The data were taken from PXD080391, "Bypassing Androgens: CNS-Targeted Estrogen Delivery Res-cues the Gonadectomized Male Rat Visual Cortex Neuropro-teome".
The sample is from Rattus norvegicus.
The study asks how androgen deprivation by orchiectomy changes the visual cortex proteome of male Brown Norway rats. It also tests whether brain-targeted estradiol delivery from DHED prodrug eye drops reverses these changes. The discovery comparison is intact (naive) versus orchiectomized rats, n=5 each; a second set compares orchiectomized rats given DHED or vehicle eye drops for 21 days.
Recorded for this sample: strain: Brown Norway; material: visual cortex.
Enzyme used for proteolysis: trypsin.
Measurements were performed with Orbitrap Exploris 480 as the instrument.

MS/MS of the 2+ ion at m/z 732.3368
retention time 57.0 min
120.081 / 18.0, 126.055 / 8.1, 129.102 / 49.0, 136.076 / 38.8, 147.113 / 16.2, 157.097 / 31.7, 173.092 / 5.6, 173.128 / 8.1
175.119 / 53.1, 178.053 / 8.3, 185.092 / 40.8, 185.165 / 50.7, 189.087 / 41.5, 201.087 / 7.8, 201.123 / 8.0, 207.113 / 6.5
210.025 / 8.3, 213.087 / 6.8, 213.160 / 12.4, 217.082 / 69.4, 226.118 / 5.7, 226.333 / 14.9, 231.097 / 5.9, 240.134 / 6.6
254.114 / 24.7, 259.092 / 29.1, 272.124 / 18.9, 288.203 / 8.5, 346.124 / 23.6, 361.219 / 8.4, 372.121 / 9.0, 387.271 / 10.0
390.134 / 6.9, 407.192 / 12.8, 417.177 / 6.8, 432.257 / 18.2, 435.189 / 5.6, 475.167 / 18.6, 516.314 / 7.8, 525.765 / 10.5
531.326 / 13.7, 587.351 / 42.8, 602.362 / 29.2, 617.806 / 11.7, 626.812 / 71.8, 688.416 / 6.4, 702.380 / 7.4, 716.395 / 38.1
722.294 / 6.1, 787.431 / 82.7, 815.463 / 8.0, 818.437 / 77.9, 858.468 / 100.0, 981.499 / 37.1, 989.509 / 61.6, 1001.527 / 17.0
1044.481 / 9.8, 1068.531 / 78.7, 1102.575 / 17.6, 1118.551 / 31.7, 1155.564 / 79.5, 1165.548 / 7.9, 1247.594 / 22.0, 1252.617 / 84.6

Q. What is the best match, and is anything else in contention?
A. SEEEMAAEAEVLR - 0.99

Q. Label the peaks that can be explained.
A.
y1	175.12
y2	288.20
y3	387.27
y4	516.31
y5	587.35
y6	716.40
y7	787.43
y8	858.47
y9	989.51
y10	1118.55
y11	1247.59
b2	217.08
b3	346.12
b4	475.17
a2	189.09
internal-AAE-H2O	254.11
internal-AAE	272.12
internal-EEM-H2O	372.12
internal-EEM	390.13
Likely interfering peptide: LVPSSYSEAVASVR, 2+, precursor 732.89. Ions: b2 213.16, y3 361.22, y4 432.26, y5 531.33, y6 602.36, y8 818.44, y9 981.50, y10 1068.53, y11 1155.56, y12 1252.62